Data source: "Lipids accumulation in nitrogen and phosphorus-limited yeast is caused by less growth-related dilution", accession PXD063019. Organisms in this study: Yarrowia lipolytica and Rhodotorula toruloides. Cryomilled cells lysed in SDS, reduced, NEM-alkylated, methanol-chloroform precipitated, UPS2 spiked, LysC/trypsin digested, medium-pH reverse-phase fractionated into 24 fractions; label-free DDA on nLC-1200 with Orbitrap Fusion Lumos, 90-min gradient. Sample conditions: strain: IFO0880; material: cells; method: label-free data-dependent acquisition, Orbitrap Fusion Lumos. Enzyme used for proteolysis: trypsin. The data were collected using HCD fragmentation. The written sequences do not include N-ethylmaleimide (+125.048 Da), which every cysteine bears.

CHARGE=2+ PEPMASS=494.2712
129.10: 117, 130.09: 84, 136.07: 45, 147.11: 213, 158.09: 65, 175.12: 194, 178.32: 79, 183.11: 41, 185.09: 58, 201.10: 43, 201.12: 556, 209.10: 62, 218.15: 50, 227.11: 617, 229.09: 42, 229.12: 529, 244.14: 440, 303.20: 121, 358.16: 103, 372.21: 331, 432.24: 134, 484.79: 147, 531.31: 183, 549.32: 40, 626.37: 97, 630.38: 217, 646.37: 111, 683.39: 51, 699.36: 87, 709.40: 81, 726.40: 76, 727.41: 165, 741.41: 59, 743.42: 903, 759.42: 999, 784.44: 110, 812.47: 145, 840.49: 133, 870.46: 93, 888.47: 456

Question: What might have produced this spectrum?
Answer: VEEVVEGVK [0.99]

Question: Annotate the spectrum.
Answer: y1 at 147.11, y3 at 303.20, y4 at 432.24, y5 at 531.31, y6 at 630.38, y7 at 759.42, y8 at 888.47, b2 at 229.12, b3 at 358.16, y1-18 at 129.10, y1-17 at 130.09, y7-18 at 741.41, y8-18 at 870.46, a2 at 201.12